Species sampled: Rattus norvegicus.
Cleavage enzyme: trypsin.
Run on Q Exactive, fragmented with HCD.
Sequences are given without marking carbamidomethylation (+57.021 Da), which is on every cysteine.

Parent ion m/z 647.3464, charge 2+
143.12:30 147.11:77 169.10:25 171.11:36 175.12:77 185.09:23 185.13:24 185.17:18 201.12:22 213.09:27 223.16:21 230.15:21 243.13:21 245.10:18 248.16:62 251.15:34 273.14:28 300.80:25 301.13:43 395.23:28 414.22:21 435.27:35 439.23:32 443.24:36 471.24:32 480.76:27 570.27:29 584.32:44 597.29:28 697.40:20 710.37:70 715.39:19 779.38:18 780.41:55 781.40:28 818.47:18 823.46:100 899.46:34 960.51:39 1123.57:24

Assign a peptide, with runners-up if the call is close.
VAYHLLSDFTK
Match confidence: secure
Also possible: none

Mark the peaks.
143.12 [a2], 147.11 [y1], 171.11 [b2], 201.12 [int(LS)], 223.16 [int(HL-CO)], 230.15 [y2-H2O], 248.16 [y2], 251.15 [int(HL)], 273.14 [int(YH-CO)], 301.13 [int(YH)], 395.23 [y3], 414.22 [int(YHL)], 443.24 [a4], 471.24 [b4], 480.76 [y8++], 584.32 [b5], 597.29 [y5], 697.40 [b6], 710.37 [y6], 823.46 [y7], 899.46 [b8], 960.51 [y8], 1123.57 [y9]

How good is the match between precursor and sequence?
Referenced to the computed m/z of 647.3455, the error is +1.4 ppm.

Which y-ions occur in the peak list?
y1, y2, y3, y5, y6, y7, y8 and y9.

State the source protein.
Acetyl-coenzyme A thioesterase (Acot12, Q99NB7), residues 403 to 413.

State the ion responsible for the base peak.
m/z 823.46: y7, the last 7 residues (LLSDFTK), charge 1+.